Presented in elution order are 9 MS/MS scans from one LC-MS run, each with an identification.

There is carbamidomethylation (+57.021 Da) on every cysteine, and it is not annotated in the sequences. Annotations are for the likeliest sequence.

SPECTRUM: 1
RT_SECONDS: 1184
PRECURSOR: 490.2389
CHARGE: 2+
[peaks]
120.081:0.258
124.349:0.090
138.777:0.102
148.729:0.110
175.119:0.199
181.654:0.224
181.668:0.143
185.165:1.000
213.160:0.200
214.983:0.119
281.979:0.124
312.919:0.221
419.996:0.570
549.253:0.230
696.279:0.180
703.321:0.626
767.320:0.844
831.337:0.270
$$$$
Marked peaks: 185.165: a2, 213.160: b2, 549.253: y4, 696.279: y5, 703.321: y6-CH4SO, 767.320: y6
Best hit: VIAM[Oxidation]CNQK (prob. 0.90)

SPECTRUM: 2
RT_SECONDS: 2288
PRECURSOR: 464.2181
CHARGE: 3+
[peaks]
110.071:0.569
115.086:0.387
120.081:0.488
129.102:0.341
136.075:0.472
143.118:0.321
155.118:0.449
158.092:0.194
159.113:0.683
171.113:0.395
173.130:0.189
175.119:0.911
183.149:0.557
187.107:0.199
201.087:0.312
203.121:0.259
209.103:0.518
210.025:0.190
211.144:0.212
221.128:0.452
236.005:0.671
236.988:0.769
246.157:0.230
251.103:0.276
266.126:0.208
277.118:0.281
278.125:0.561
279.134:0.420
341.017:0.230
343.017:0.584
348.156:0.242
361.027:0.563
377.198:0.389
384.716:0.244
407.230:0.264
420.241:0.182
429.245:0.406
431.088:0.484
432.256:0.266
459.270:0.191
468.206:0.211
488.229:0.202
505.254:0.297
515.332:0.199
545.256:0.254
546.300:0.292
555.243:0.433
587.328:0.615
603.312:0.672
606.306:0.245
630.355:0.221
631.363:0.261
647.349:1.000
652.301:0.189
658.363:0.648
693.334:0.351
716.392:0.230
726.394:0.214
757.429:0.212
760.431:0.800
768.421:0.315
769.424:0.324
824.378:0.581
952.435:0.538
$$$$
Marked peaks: 110.071: imm. H, 158.092: y1-NH3, 175.119: y1, 203.121: a2, 246.157: y2, 377.198: y3, 468.206: y8-NH3²⁺, 488.229: y4-NH3, 505.254: y4, 545.256: y9²⁺, 606.306: y5, 693.334: y6, 824.378: y7, 952.435: y8
Best hit: VMAHQMSTQMAR (prob. 0.99)
Likely also present: VAVAGAGAVGR [z=2] - 171.113: b2, 459.270: y5, 587.328: y7, 658.363: y8, 757.429: y9

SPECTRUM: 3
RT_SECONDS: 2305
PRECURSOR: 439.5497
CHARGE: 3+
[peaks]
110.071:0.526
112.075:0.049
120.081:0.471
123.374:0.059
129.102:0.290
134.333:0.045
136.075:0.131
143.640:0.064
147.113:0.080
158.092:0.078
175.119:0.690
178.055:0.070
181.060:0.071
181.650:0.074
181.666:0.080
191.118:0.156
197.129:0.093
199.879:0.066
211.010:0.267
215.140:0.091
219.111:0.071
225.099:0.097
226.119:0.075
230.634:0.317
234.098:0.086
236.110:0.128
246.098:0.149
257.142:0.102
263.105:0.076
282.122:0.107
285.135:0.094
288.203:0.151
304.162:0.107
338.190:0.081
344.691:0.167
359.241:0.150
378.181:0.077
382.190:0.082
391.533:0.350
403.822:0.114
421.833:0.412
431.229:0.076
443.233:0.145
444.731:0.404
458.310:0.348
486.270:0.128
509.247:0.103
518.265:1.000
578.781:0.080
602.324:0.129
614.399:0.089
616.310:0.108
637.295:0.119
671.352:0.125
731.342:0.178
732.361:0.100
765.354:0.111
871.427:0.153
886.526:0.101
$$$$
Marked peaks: 110.071: imm. H, 120.081: imm. F, 158.092: y1-NH3, 175.119: y1, 191.118: internal FA-CO, 219.111: internal FA, 225.099: internal SH, 230.634: y3²⁺, 257.142: internal HF-CO, 282.122: b3, 285.135: internal HF, 304.162: y2, 344.691: y5²⁺, 391.533: y9³⁺, 443.233: y3-NH3, 444.731: y7²⁺, 518.265: y8²⁺, 671.352: y5-NH3, 871.427: y7-NH3
Best hit: GSHFAELDRER (prob. 0.99)

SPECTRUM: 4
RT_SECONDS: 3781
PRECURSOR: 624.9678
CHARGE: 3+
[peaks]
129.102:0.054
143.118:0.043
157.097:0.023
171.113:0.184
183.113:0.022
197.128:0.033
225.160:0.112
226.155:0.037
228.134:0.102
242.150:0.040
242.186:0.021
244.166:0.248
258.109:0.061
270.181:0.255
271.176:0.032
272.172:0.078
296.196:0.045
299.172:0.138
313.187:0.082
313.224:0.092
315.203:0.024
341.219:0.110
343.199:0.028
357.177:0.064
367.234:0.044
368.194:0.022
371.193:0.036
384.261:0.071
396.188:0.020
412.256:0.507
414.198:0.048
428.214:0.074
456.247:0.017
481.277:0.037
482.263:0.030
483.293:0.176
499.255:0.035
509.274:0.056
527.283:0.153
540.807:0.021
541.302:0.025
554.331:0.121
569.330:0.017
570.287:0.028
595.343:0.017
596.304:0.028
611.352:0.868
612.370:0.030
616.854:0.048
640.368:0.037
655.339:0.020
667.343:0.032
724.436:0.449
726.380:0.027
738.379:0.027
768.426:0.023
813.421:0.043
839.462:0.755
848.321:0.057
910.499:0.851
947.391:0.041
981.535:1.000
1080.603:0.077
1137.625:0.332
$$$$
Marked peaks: 272.172: y2, 738.379: y7-H2O, 813.421: y8, 848.321: b7, 947.391: b8
Best hit: CRADDTEVIGGVNVDPR (prob. 0.90)

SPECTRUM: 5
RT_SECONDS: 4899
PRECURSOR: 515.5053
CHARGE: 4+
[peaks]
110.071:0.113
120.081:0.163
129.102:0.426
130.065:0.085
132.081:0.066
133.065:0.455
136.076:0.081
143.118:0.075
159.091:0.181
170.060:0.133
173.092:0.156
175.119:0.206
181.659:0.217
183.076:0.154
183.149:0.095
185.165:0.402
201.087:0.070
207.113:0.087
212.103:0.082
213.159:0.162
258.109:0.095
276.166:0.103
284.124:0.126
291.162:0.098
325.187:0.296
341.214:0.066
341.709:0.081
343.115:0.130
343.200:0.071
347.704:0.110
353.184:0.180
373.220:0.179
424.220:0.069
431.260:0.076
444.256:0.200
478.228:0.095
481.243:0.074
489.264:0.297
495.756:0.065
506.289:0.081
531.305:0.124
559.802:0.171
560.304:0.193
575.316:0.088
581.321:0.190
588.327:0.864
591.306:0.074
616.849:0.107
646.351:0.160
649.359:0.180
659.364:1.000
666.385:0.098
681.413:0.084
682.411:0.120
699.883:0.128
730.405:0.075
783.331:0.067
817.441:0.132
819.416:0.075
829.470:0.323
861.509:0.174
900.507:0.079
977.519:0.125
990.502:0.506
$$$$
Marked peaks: 110.071: imm. H, 159.091: imm. W, 175.119: y1, 276.166: y2, 291.162: y5²⁺, 347.704: y6²⁺, 373.220: y3, 444.256: y4, 489.264: y9²⁺, 581.321: y5, 977.519: y9
Best hit: WTNEHTAELPADLHAPTR (prob. 0.90)
Likely also present: EAGLAGGWLR [z=2] - 201.087: b2, 258.109: b3, 531.305: y4, 588.327: y5, 659.364: y6, 829.470: y8, 900.507: y9

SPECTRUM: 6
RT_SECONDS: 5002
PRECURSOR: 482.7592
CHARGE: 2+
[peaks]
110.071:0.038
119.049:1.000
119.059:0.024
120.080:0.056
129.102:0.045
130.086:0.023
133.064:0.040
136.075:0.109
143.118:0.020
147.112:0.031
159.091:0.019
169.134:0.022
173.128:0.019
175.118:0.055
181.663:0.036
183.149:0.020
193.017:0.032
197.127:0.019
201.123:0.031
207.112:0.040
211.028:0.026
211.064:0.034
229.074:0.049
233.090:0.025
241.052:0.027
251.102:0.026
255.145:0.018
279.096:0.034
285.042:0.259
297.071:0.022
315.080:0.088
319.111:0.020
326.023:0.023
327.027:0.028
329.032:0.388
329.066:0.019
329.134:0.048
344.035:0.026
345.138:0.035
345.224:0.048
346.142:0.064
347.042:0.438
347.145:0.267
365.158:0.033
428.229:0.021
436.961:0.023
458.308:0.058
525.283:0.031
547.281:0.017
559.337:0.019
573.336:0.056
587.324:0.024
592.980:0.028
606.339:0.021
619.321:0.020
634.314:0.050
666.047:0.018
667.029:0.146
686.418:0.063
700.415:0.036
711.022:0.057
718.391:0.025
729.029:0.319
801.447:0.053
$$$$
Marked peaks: 136.075: imm. Y, 175.118: y1, 251.102: a2, 279.096: b2, 345.224: y3, 458.308: y4, 573.336: y5, 686.418: y6, 801.447: y7
Best hit: YDIDLLGR (prob. 0.90)

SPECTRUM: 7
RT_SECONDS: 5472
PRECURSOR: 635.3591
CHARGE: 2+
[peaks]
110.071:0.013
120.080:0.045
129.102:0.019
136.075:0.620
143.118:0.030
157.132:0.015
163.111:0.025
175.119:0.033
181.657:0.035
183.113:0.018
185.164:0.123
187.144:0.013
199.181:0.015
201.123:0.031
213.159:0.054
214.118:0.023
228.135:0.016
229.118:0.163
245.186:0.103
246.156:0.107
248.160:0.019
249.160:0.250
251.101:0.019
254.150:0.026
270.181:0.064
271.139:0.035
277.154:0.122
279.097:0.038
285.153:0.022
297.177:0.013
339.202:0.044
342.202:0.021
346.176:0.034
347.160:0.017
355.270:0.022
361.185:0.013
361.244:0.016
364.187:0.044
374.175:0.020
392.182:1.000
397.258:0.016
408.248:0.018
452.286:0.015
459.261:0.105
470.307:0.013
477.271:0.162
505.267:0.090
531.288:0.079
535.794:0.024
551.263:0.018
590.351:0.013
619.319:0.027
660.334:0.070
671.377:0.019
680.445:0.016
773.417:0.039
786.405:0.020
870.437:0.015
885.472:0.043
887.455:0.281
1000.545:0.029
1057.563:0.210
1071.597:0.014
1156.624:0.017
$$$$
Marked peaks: 175.119: y1, 185.164: a2, 213.159: b2, 246.156: y2, 270.181: b3, 285.153: internal GIN, 361.185: y3, 531.288: y5, 660.334: y6, 773.417: y7, 870.437: y8-NH3, 887.455: y8, 1000.545: y9, 1057.563: y10, 1156.624: y11
Best hit: LVGINLEGIDAR (prob. 0.99)
Likely also present: VNGITDYFLTK [z=2] - 214.118: b2, 248.160: y2, 271.139: b3, 361.244: y3, 671.377: y5, 786.405: y6

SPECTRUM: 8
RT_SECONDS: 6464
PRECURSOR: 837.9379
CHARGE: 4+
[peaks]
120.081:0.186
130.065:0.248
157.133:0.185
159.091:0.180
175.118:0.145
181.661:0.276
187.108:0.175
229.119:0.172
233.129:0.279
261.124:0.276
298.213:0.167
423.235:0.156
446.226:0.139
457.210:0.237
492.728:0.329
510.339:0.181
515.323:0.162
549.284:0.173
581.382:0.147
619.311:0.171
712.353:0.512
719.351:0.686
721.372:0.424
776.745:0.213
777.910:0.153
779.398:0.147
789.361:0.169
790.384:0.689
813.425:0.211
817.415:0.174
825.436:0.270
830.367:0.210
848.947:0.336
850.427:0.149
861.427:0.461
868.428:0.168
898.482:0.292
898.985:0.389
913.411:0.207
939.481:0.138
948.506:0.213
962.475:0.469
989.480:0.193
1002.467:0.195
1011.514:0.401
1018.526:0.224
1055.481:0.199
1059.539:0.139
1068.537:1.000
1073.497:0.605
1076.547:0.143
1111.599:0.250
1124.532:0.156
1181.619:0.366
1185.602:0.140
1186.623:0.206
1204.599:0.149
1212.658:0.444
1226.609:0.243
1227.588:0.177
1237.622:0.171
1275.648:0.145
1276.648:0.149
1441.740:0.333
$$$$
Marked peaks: 157.133: a2, 298.213: b3, 510.339: y4, 581.382: y5, 777.910: y14²⁺, 813.425: y15²⁺, 848.947: y16²⁺, 898.482: y17²⁺, 898.985: y17²⁺+i, 939.481: b9, 1111.599: y10, 1212.658: y11, 1226.609: b12
Best hit: ALLAQQEQGTADVEVVAANDITDNSTLAHLLK (prob. 0.90)

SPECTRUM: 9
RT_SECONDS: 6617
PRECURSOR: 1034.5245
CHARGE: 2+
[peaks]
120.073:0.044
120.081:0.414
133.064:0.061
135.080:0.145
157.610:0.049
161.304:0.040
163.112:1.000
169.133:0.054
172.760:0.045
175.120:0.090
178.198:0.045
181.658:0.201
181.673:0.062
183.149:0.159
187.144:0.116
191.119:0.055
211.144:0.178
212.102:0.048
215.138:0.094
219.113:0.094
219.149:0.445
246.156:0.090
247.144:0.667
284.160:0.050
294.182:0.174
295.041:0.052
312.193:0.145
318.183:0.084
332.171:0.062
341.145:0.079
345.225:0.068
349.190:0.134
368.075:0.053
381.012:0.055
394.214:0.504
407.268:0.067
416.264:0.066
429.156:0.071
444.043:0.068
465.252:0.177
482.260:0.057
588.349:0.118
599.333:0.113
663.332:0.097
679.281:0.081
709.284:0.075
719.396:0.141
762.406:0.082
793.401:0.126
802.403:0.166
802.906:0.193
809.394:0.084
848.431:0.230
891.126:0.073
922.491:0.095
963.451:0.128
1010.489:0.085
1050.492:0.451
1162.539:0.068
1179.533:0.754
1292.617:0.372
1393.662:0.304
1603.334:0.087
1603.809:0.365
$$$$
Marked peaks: 120.081: imm. F, 175.120: y1, 183.149: internal PL-CO, 187.144: internal LT-CO, 191.119: internal FA-CO, 211.144: internal PL, 215.138: internal LT, 219.113: internal FA, 219.149: a2, 246.156: y2, 247.144: b2, 294.182: internal PLT-H2O, 312.193: internal PLT, 318.183: internal VFA, 345.225: y3, 394.214: b3, 416.264: y4, 465.252: b4, 588.349: y6, 719.396: y7, 793.401: y15-H2O²⁺, 802.403: y15²⁺, 802.906: y15²⁺+i, 848.431: y8, 963.451: y9, 1050.492: y10, 1179.533: y11, 1292.617: y12, 1393.662: y13, 1603.809: y15
Best hit: FVFAPLTIESDEMATAVAR (prob. 0.99)

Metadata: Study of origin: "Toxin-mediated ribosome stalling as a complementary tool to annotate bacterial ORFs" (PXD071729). The specimen is from Mycobacterium tuberculosis H37Rv. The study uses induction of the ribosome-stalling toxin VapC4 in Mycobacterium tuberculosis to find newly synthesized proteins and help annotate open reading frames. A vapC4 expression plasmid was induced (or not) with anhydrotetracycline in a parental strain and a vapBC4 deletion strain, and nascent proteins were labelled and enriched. Digestion was done with trypsin. The measurements were made on Orbitrap Eclipse.